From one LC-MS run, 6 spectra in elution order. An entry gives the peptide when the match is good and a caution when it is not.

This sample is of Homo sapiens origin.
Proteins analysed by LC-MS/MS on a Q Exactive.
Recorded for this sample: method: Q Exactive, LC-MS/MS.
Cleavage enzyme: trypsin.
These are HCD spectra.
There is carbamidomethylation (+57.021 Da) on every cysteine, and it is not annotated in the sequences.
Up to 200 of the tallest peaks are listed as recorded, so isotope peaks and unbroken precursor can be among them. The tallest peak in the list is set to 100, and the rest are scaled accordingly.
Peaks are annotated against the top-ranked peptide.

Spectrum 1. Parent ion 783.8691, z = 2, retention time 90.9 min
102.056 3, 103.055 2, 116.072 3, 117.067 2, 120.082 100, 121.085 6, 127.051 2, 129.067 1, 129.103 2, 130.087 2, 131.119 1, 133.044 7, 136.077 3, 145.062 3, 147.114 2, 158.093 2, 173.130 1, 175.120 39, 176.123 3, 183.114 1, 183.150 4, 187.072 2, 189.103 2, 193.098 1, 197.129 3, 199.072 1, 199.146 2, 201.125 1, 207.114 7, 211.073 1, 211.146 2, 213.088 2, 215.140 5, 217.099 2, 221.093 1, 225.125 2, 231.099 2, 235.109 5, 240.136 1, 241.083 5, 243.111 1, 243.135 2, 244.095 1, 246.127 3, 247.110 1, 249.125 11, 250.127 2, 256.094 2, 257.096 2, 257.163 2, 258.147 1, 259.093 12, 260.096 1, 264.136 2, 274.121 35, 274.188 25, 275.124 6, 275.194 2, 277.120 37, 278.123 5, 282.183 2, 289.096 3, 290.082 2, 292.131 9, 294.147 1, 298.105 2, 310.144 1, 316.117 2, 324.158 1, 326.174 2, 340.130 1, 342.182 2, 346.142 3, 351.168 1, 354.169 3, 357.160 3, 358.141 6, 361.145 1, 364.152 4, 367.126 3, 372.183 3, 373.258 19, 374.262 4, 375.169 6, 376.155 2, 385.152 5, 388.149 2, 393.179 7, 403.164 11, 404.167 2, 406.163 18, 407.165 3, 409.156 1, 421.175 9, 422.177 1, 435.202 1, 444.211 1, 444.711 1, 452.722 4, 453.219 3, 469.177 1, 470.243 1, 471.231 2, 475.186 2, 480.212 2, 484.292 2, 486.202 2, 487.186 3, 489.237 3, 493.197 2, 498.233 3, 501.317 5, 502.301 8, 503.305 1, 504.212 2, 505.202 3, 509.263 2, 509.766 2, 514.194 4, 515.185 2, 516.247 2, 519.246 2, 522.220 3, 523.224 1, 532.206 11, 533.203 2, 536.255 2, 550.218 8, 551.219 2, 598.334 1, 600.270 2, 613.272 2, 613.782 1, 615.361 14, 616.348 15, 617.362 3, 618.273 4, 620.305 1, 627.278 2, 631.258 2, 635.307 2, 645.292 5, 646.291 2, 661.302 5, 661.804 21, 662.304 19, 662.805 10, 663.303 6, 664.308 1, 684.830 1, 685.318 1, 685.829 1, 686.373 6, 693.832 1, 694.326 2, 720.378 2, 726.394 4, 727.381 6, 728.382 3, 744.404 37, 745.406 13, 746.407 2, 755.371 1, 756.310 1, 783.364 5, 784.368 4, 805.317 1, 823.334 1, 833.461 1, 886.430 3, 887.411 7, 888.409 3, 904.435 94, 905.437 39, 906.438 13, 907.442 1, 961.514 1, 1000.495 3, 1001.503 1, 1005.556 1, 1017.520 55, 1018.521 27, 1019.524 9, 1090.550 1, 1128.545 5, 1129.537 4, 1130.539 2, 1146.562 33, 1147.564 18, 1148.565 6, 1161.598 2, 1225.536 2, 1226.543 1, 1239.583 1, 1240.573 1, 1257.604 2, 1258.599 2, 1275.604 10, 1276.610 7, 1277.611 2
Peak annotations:
  175.12 y1
  274.19 y2
  373.26 y3
  501.32 y4
  616.35 y5
  744.40 y6
  904.44 y7
  452.72 y7^2
  1017.52 y8
  509.26 y8^2
  1146.56 y9
  1275.60 y10
  145.06 b2
  292.13 b3
  421.18 b4
  550.22 b5
  823.33 b7
  158.09 y1-NH3
  257.16 y2-NH3
  484.29 y4-NH3
  727.38 y6-NH3
  887.41 y7-NH3
  444.21 y7-NH3^2
  1000.50 y8-NH3
  1128.55 y9-H2O
  1257.60 y10-H2O
  127.05 b2-H2O
  274.12 b3-H2O
  403.16 b4-H2O
  532.21 b5-H2O
  645.29 b6-H2O
  805.32 b7-H2O
  117.07 a2
  264.14 a3
  393.18 a4
  522.22 a5
  199.15 internal-VV
  207.11 internal-SF-CO
  215.14 internal-EL-CO
  217.10 internal-SF-H2O
  225.13 internal-EL-H2O
  231.10 internal-EE-CO
  235.11 internal-SF
  241.08 internal-EE-H2O
  243.14 internal-EL
  244.10 internal-QN(+0.98)
  249.13 internal-FE-CO
  259.09 internal-EE
  277.12 internal-FE
  289.10 internal-CQ
  346.14 internal-SFE-H2O
  364.15 internal-SFE
  406.16 internal-FEE
  493.20 internal-SFEE
  519.25 internal-FEEL
  102.06 E immonium
  120.08 F immonium
  133.04 C(cam) immonium
  121.09 F immonium isotope
  176.12 y1 isotope
  250.13 internal-FE-CO isotope
  260.10 internal-EE isotope
  275.12 b3-H2O isotope
  275.19 y2 isotope
  278.12 internal-FE isotope
  374.26 y3 isotope
  404.17 b4-H2O isotope
  407.17 internal-FEE isotope
  422.18 b4 isotope
  444.71 y7-NH3^2 isotope
  453.22 y7^2 isotope
  509.77 y8^2 isotope
  523.22 a5 isotope
  551.22 b5 isotope
  646.29 b6-H2O isotope
  728.38 y6-NH3 isotope
  745.41 y6 isotope
  746.41 y6 2nd isotope
  888.41 y7-NH3 isotope
  905.44 y7 isotope
  906.44 y7 2nd isotope
  907.44 y7 3rd isotope
  1001.50 y8-NH3 isotope
  1018.52 y8 isotope
  1019.52 y8 2nd isotope
  1147.56 y9 isotope
  1148.57 y9 2nd isotope
  1258.60 y10-H2O isotope
  1276.61 y10 isotope
  1277.61 y10 2nd isotope
Call: GSFEELCQN(+0.98)QVVR
Chance of being right: 40%
Close rivals: GSFEELCQ(+0.98)NQVVR (30%); GSFEELCQNQ(+0.98)VVR (25%)
Observed mass: 1565.724 Da

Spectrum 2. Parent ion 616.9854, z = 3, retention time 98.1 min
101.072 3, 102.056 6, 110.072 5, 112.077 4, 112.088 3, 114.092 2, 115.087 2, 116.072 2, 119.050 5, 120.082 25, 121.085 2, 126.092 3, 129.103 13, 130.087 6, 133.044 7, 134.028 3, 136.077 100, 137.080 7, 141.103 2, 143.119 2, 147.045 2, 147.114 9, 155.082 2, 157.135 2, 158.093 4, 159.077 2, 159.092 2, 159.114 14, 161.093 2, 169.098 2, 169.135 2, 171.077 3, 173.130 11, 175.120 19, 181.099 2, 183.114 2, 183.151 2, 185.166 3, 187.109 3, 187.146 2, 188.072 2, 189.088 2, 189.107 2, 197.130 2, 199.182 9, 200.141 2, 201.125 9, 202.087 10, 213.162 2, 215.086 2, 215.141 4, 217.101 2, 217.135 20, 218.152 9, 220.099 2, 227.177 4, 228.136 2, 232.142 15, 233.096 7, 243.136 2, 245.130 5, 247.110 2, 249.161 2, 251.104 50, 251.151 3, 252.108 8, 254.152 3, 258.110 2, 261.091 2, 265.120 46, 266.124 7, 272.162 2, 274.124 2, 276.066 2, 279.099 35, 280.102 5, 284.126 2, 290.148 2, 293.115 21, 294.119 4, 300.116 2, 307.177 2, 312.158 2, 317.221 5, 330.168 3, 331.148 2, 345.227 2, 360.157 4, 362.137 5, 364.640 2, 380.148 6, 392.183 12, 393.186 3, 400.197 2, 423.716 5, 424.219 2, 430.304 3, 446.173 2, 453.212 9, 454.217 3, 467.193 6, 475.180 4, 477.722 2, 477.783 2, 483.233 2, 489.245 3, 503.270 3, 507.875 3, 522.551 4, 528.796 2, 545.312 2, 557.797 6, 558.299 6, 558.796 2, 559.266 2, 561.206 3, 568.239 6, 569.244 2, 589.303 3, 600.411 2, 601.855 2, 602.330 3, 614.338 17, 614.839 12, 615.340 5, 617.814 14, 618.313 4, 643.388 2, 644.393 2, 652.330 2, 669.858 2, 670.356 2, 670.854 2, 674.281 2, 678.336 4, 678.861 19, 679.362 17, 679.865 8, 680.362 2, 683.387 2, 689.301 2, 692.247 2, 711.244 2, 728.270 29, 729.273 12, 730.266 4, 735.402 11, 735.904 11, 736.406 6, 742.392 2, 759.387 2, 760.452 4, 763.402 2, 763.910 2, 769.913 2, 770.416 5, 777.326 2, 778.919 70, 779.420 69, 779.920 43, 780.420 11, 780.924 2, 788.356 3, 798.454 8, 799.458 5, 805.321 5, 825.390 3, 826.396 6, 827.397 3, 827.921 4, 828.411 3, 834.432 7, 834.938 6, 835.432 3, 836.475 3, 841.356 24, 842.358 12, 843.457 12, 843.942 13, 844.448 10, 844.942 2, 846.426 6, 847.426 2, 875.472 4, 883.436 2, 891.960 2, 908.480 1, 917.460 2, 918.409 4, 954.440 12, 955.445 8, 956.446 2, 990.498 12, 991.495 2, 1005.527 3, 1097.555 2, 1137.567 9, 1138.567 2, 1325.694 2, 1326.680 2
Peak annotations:
  175.12 y1
  232.14 y2
  181.10 y3^2
  489.25 y4
  602.33 y5
  798.45 y7
  477.78 y8^2
  557.80 y9^2
  614.34 y10^2
  678.86 y11^2
  735.40 y12^2
  778.92 y13^2
  293.12 b2
  380.15 b3
  158.09 y1-NH3
  1097.56 y9-NH3
  669.86 y11-H2O^2
  769.91 y13-H2O^2
  834.43 y14-H2O^2
  362.14 b3-H2O
  265.12 a2
  312.16 internal-ESL-H2O
  330.17 internal-ESL
  559.27 internal-ELCR
  101.07 Q immonium
  102.06 E immonium
  112.09 R-NH3 immonium
  133.04 C(cam) immonium
  136.08 Y immonium
  137.08 Y immonium isotope
  266.12 a2 isotope
  294.12 b2 isotope
  558.30 y9^2 isotope
  558.80 y9^2 2nd isotope
  614.84 y10^2 isotope
  615.34 y10^2 2nd isotope
  670.36 y11-H2O^2 isotope
  670.85 y11-H2O^2 2nd isotope
  679.36 y11^2 isotope
  679.87 y11^2 2nd isotope
  680.36 y11^2 3rd isotope
  735.90 y12^2 isotope
  736.41 y12^2 2nd isotope
  779.42 y13^2 isotope
  779.92 y13^2 2nd isotope
  780.42 y13^2 3rd isotope
  799.46 y7 isotope
  834.94 y14-H2O^2 isotope
  835.43 y14-H2O^2 2nd isotope
Call: YESLELCRPVLQQ(+0.98)GR
Chance of being right: 70%
Close rivals: YESLELCRPVLQ(+0.98)QGR (25%)
Observed mass: 1847.934 Da

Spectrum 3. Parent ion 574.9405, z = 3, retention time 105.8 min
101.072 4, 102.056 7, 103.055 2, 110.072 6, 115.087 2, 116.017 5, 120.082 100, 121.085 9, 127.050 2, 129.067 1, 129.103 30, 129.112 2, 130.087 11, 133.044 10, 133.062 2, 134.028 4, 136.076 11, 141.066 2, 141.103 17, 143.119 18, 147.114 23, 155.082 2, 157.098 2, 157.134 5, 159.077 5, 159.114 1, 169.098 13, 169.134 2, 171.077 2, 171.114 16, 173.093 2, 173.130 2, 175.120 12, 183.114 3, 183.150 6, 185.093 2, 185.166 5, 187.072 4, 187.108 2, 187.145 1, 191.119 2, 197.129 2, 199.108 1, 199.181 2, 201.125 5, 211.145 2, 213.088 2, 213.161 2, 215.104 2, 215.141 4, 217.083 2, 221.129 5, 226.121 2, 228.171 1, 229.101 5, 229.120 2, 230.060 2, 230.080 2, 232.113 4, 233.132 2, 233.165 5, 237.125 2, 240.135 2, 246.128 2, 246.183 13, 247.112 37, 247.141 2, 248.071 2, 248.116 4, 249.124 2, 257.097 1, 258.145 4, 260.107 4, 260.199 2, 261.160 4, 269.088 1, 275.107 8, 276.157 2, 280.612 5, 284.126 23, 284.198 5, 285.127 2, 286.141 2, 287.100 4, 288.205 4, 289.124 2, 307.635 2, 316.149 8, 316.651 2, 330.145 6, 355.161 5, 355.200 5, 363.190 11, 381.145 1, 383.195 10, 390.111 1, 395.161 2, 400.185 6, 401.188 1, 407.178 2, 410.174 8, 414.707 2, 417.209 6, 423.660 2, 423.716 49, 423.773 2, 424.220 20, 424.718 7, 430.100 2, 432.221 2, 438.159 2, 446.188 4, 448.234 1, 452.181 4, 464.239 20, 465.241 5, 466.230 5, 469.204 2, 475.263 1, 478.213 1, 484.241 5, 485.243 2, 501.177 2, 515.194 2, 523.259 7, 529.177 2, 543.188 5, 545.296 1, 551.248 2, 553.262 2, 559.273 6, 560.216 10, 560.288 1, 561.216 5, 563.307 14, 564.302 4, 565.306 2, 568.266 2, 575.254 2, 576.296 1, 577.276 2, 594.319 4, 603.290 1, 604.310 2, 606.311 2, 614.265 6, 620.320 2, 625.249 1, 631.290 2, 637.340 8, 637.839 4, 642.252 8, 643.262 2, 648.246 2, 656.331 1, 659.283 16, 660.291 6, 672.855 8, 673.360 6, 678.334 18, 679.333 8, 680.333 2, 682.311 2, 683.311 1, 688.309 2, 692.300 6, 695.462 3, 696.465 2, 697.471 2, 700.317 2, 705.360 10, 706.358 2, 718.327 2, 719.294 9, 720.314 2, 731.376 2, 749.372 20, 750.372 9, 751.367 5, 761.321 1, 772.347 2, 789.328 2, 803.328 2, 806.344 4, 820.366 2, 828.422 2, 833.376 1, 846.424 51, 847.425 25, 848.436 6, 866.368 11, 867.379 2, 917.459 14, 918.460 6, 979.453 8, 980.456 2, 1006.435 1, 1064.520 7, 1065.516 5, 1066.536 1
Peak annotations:
  147.11 y1
  276.16 y2
  363.19 y3
  464.24 y4
  563.31 y5
  678.33 y6
  749.37 y7
  846.42 y8
  423.72 y8^2
  917.46 y9
  171.11 b2
  286.14 b3
  400.19 b4
  560.22 b5
  659.28 b6
  129.10 y1-H2O
  130.09 y1-NH3
  173.09 y3-H2O^2
  545.30 y5-H2O
  414.71 y8-H2O^2
  543.19 b5-NH3
  789.33 b7-NH3
  143.12 a2
  258.15 a3
  631.29 a6
  141.10 internal-AP-CO
  159.08 internal-AD-CO
  169.10 internal-AP
  173.13 internal-VT-CO
  183.11 internal-VT-H2O
  187.07 internal-AD
  187.11 internal-DV-CO
  201.13 internal-VT
  215.10 internal-DV
  217.08 internal-SE
  230.08 internal-N(+0.98)N
  232.11 internal-CV-CO
  240.14 internal-APA
  260.11 internal-CV
  284.13 internal-PAD
  287.10 internal-GN(+0.98)N
  355.16 internal-APAD
  383.20 internal-PADV
  390.11 internal-N(+0.98)NC
  407.18 internal-CVF
  478.21 internal-CVFA
  484.24 internal-PADVT
  102.06 E immonium
  120.08 F immonium
  133.04 C(cam) immonium
  121.09 F immonium isotope
  285.13 internal-PAD isotope
  401.19 b4 isotope
  424.22 y8^2 isotope
  424.72 y8^2 2nd isotope
  465.24 y4 isotope
  485.24 internal-PADVT isotope
  561.22 b5 isotope
  660.29 b6 isotope
  679.33 y6 isotope
  680.33 y6 2nd isotope
  750.37 y7 isotope
  847.43 y8 isotope
  918.46 y9 isotope
Call: LGN(+0.98)NCVFAPADVTSEK
Chance of being right: 70%
Close rivals: LGNN(+0.98)CVFAPADVTSEK (25%)
Observed mass: 1721.800 Da

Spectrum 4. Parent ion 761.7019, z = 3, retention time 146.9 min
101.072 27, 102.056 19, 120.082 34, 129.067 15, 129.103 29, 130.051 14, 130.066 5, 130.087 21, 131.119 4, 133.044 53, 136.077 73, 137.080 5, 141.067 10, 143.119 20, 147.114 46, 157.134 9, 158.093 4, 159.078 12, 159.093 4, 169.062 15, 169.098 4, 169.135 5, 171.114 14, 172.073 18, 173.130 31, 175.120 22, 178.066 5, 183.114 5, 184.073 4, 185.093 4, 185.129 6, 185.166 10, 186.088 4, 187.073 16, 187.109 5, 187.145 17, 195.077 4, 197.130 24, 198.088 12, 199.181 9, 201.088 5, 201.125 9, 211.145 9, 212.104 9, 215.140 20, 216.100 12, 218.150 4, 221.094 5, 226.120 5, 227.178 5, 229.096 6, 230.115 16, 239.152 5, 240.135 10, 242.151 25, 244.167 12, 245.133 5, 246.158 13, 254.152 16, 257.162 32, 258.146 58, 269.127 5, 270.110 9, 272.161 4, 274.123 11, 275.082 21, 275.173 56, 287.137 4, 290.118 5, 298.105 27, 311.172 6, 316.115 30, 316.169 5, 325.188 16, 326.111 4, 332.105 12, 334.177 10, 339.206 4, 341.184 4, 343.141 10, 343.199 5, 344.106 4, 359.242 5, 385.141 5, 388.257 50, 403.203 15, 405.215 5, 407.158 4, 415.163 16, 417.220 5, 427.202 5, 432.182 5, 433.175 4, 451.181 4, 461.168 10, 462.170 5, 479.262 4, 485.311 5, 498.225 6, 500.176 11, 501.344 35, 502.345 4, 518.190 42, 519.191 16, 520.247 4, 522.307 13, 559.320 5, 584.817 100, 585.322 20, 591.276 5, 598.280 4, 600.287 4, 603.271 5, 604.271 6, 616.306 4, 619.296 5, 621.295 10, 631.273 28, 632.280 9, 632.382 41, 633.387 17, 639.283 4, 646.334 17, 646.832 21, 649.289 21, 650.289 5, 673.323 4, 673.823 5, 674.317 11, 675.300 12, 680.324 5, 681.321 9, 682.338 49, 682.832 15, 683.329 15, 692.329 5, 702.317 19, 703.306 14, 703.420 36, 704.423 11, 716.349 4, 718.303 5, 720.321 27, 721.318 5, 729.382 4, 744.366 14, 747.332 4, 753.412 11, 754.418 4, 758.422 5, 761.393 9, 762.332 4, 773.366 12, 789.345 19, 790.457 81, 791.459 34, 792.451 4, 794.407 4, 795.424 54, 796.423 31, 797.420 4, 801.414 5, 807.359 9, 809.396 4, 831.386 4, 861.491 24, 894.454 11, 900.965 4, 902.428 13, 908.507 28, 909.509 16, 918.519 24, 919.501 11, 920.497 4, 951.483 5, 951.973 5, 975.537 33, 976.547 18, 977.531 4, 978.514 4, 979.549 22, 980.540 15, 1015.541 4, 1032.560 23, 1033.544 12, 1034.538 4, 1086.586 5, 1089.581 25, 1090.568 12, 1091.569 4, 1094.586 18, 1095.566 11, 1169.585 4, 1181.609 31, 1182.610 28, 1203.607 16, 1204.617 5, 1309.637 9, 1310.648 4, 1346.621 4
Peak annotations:
  147.11 y1
  275.17 y2
  388.26 y3
  501.34 y4
  632.38 y5
  703.42 y6
  790.46 y7
  861.49 y8
  918.52 y9
  975.54 y10
  1032.56 y11
  1089.58 y12
  1203.61 y13
  682.34 y14^2
  187.07 b2
  316.12 b3
  649.29 b6
  720.32 b7
  807.36 b8
  129.10 y1-H2O
  130.09 y1-NH3
  257.16 y2-H2O
  258.15 y2-NH3
  479.26 y10-H2O^2
  1015.54 y11-NH3
  1346.62 y14-NH3
  673.32 y14-H2O^2
  673.82 y14-NH3^2
  809.40 y17-NH3^2
  894.45 y19-NH3^2
  169.06 b2-H2O
  298.11 b3-H2O
  461.17 b4-H2O
  518.19 b5-H2O
  631.27 b6-H2O
  702.32 b7-H2O
  703.31 b7-NH3
  789.35 b8-H2O
  902.43 b9-H2O
  102.06 a1
  159.08 a2
  621.30 a6
  692.33 a7
  129.07 internal-GA
  143.12 internal-GL-CO
  157.13 internal-LA-CO
  171.11 internal-GL
  172.07 internal-NG
  173.13 internal-SI-CO
  183.11 internal-SI-H2O
  185.13 internal-LA
  186.09 internal-GGA
  198.09 internal-GAS-H2O
  199.18 internal-LI-CO
  201.13 internal-SI
  212.10 internal-ASA-H2O
  216.10 internal-GAS
  221.09 internal-YG
  227.18 internal-LI
  229.10 internal-NGG
  230.12 internal-ASA
  242.15 internal-IQ
  245.13 internal-ML
  254.15 internal-LAS-H2O
  272.16 internal-LAS
  274.12 internal-IC
  275.08 internal-CN
  287.14 internal-GASA
  290.12 internal-SAM
  316.17 internal-AML
  332.11 internal-CNG
  334.18 internal-YGL
  403.20 internal-SAML
  405.22 internal-YGLA
  407.16 internal-GEYG
  101.07 Q immonium
  133.04 C(cam) immonium
  136.08 Y immonium
  137.08 Y immonium isotope
  462.17 b4-H2O isotope
  502.35 y4 isotope
  519.19 b5-H2O isotope
  632.28 b6-H2O isotope
  633.39 y5 isotope
  650.29 b6 isotope
  704.42 y6 isotope
  721.32 b7 isotope
  791.46 y7 isotope
  976.55 y10 isotope
  1204.62 y13 isotope
Call: Q(+0.98)GEYGLASICNGGGGASAMLIQK
Chance of being right: 99%
Bonds covered: 19 of 22; Observed mass: 2282.084 Da; Residues the ladder does not order: Q1-G2, Y4-L6

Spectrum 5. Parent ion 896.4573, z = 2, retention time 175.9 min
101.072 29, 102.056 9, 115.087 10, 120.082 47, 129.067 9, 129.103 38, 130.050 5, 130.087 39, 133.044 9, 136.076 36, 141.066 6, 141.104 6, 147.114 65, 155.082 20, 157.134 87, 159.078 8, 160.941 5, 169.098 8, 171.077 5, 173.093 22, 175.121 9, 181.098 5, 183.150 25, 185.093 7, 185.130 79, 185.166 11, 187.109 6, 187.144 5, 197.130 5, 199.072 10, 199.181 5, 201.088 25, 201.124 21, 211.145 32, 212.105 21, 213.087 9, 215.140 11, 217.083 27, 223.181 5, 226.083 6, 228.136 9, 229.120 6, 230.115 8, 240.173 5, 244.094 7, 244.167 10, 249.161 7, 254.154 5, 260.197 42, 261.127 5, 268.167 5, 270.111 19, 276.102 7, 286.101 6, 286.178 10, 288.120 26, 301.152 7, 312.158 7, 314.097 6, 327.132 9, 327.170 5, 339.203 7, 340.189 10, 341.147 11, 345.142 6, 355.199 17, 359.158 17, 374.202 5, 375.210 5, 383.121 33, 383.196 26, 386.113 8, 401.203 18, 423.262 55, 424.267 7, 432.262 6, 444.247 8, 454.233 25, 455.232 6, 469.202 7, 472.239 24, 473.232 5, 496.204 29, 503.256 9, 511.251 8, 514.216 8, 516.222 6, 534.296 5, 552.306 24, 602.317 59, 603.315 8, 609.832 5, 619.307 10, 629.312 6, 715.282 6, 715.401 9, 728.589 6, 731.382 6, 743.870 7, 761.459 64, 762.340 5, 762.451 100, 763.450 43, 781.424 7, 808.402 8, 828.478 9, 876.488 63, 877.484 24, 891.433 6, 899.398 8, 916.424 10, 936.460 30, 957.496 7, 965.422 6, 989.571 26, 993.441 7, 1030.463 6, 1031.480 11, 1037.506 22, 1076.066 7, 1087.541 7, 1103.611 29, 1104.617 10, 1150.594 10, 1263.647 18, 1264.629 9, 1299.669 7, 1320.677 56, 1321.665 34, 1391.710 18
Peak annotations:
  147.11 y1
  260.20 y2
  423.26 y3
  552.31 y4
  762.45 y6
  876.49 y7
  989.57 y8
  1103.61 y9
  1263.65 y10
  1320.68 y11
  1391.71 y12
  185.13 b2
  286.18 b3
  401.20 b4
  472.24 b5
  916.42 b9
  1030.46 b10
  129.10 y1-H2O
  130.09 y1-NH3
  534.30 y4-H2O
  268.17 b3-H2O
  383.20 b4-H2O
  454.23 b5-H2O
  511.25 b6-H2O
  899.40 b9-NH3
  157.13 a2
  444.25 a5
  101.07 internal-AG-CO
  129.07 internal-AG
  183.15 internal-PL-CO
  187.14 internal-LT-CO
  197.13 internal-LT-H2O
  199.07 internal-TD-H2O
  211.15 internal-PL
  212.11 internal-NP
  215.14 internal-LT
  217.08 internal-TD
  228.14 internal-NL
  244.09 internal-DAG
  270.11 internal-TDA-H2O
  288.12 internal-TDA
  340.19 internal-PLQ(+0.98)
  345.14 internal-TDAG
  503.26 internal-PLQ(+0.98)Y
  133.04 C(cam) immonium
  136.08 Y immonium
  424.27 y3 isotope
  455.23 b5-H2O isotope
  763.45 y6 isotope
  877.48 y7 isotope
  1104.62 y9 isotope
Call: ALTDAGCNLNPLQ(+0.98)YIK
Chance of being right: 98%
Bonds covered: 13 of 15; Observed mass: 1790.900 Da; Residues the ladder does not order: A1-L2, P11-L12

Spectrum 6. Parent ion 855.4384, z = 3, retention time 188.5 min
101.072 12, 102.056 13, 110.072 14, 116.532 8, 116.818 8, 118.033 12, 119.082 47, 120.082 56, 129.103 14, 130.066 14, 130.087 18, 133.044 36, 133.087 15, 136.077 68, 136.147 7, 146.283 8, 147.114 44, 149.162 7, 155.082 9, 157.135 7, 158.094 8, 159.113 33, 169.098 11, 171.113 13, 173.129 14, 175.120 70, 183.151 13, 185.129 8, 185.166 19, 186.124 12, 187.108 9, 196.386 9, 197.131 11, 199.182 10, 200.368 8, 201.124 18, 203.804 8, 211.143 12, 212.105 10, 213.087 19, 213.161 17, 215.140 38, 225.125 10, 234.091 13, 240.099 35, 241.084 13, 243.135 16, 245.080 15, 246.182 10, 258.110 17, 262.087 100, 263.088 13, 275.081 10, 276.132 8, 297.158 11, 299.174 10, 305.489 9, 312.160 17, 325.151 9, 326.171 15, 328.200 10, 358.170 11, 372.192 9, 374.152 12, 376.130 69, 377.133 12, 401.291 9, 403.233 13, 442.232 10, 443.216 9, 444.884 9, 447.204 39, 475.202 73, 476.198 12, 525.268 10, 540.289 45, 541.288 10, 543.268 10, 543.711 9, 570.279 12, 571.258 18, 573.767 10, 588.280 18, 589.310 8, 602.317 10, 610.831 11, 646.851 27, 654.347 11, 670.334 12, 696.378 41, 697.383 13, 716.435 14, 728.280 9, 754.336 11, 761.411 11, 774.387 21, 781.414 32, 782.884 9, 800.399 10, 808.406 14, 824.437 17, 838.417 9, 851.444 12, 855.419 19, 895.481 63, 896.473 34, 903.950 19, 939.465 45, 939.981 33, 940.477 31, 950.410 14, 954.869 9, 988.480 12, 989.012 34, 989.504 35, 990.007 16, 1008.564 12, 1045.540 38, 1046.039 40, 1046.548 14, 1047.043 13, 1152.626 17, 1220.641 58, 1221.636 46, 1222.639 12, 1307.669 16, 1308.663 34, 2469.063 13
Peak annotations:
  175.12 y1
  403.23 y3
  540.29 y4
  696.38 y6
  824.44 y7
  895.48 y8
  1008.56 y9
  1220.64 y11
  610.83 y11^2
  1307.67 y12
  654.35 y12^2
  782.88 y14^2
  903.95 y16^2
  939.47 y17^2
  989.01 y18^2
  1045.54 y19^2
  262.09 b2
  376.13 b3
  475.20 b4
  588.28 b5
  158.09 y1-NH3
  602.32 y11-NH3^2
  774.39 y14-NH3^2
  838.42 y15-H2O^2
  570.28 b5-H2O
  571.26 b5-NH3
  670.33 b6-NH3
  234.09 a2
  447.20 a4
  157.14 internal-AL-CO
  171.11 internal-VA
  185.13 internal-AL
  185.17 internal-VL-CO
  213.09 internal-PD
  213.16 internal-VL
  215.14 internal-LE-CO
  225.13 internal-LE-H2O
  243.14 internal-LE
  258.11 internal-Q(+0.98)Q
  275.08 internal-CN
  326.17 internal-PDI
  374.15 internal-CNV
  443.22 internal-ALEQ(+0.98)
  525.27 internal-PDIAQ
  101.07 Q immonium
  102.06 E immonium
  110.07 H immonium
  133.04 C(cam) immonium
  263.09 b2 isotope
  377.13 b3 isotope
  541.29 y4 isotope
  697.38 y6 isotope
  1046.04 y19^2 isotope
  1046.55 y19^2 2nd isotope
  1047.04 y19^2 3rd isotope
  1221.64 y11 isotope
  1222.64 y11 2nd isotope
Call: TCNVLVALEQ(+0.98)QSPDIAQGVHLDR
Chance of being right: 50%
Close rivals: TCNVLVALEQQ(+0.98)SPDIAQGVHLDR (45%)
Observed mass: 2563.293 Da